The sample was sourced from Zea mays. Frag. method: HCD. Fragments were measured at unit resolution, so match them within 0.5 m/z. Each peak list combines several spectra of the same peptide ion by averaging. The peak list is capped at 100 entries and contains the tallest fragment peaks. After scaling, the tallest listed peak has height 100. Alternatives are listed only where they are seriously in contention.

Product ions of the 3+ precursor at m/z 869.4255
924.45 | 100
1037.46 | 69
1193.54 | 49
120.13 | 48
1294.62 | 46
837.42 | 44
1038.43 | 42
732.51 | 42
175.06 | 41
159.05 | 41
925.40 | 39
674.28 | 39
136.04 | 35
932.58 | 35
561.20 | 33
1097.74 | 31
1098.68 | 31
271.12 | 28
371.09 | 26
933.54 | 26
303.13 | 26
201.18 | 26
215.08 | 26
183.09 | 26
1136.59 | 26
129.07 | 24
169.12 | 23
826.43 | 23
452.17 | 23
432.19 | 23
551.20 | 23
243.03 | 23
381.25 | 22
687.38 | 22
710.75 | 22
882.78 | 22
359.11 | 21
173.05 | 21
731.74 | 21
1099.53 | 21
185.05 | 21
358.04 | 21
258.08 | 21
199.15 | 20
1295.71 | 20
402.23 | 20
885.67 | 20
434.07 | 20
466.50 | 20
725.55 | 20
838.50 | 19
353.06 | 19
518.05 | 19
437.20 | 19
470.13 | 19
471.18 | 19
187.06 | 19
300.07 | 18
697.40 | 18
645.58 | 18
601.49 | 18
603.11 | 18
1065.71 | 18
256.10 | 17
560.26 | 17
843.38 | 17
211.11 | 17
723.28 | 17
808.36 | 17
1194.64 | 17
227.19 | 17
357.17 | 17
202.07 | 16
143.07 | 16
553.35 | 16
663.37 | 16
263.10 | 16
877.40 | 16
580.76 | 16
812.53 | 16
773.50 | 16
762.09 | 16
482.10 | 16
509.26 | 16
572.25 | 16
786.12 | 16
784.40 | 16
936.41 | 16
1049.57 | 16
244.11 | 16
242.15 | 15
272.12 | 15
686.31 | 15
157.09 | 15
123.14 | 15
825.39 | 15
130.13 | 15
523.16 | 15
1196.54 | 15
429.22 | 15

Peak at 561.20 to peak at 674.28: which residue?
It works out to 113.08, which fits leucine or isoleucine (L/I) (residue mass 113.08).

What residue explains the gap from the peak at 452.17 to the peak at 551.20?
They sit 99.03 apart, and that matches valine (V) (residue mass 99.07).

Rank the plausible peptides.
NSSYVYEPSSVVTGVISYLEEQR
ID confidence: confident
Runners-up: -

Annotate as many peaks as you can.
136.04 = imm. Y, 157.09 = y1-18, 175.06 = y1, 185.05 = b2-17, 303.13 = y2, 432.19 = y3, 434.07 = b4-18, 452.17 = b4, 523.16 = a5, 551.20 = b5, 561.20 = y4, 674.28 = y5, 686.31 = a6, 697.40 = y12(2+), 837.42 = y6, 838.50 = y6 M+1, 843.38 = b7, 885.67 = b17(2+), 924.45 = y7, 925.40 = y7 M+1, 1037.46 = y8, 1038.43 = y8 M+1, 1136.59 = y9, 1193.54 = y10, 1194.64 = y10 M+1, 1294.62 = y11, 1295.71 = y11 M+1

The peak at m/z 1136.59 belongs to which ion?
The peak at m/z 1136.59 is the ion y9, which here means the last 9 residues (VISYLEEQR), charge 1+.

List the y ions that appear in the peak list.
y1, y2, y3, y4, y5, y6, y7, y8, y9, y10, y11 and y12.